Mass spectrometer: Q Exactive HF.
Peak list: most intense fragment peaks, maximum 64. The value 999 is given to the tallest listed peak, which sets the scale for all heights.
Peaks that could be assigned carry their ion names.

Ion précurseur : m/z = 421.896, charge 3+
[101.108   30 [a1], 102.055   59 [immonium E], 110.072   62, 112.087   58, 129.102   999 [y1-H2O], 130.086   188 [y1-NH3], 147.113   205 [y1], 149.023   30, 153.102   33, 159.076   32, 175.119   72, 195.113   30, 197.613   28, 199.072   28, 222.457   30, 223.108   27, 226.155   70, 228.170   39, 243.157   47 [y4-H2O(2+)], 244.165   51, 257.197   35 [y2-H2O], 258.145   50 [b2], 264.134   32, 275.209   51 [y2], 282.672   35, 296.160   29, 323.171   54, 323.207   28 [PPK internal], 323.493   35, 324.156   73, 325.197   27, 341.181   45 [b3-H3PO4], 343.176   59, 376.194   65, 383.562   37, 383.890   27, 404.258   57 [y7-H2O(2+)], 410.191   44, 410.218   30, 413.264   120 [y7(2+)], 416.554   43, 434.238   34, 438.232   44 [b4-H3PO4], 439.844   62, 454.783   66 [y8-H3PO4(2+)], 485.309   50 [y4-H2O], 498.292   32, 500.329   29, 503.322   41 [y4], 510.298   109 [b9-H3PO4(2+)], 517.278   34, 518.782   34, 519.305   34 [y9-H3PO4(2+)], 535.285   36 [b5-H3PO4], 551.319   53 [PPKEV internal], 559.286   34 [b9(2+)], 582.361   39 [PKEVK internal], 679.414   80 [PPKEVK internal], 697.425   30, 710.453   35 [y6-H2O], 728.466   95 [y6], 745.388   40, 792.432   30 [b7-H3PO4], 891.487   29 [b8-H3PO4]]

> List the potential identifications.
KET[+79.9663]PPKEVKK
ID confidence: very high, 99%
Competing matches: none

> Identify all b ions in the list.
b2 and b9.

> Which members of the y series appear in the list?
y1, y2, y4, y6 and y7.

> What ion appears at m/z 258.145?
m/z 258.145: b2, the first 2 residues (KE), charge 1+.

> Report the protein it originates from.
Microtubule-associated protein 1B (MAP1B, P46821), residues 702 to 711.